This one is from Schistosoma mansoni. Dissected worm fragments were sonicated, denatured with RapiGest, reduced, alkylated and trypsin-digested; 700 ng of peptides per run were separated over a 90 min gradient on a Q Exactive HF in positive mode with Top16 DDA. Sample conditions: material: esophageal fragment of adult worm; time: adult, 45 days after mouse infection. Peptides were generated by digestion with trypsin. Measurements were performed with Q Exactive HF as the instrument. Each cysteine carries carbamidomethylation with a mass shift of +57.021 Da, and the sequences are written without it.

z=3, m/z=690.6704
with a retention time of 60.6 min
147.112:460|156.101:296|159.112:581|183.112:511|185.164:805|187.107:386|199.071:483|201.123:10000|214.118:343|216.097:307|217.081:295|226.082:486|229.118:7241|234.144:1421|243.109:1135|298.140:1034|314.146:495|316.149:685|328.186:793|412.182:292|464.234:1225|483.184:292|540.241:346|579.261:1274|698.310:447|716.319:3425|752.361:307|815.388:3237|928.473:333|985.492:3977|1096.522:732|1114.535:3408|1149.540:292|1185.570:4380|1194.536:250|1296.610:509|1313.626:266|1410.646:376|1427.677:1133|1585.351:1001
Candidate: DLVESVNQAEGIVHDTESK (almost certain, 99%)
Mods: none | Molecular formula: C86H140N24O35 | Explained intensity: 91% | Bonds covered: 14 of 18 | Protein's organism: Schistosoma mansoni | Observed mass: 2068.989 Da | Order taken from the database: D1-L2, E4-V6, T16-E17
Assigned peaks:
ion	m/z
y1	147.112
y2	234.144
y4	464.234
y5	579.261
y6	716.319
y7	815.388
y8	928.473
y9	985.492
y10	1114.535
y11	1185.570
y12	1313.626
y13	1427.677
b2	229.118
b3	328.186
y6-H2O	698.310
y10-H2O	1096.522
y12-NH3	1296.610
y13-NH3	1410.646
a2	201.123
internal SV-CO	159.112
internal SV	187.107
internal ES-H2O	199.071
internal VN	214.118
internal ES	217.081
internal NQ	243.109
internal VES-H2O	298.140
internal NQA	314.146
internal VES	316.149
internal HDTE	483.184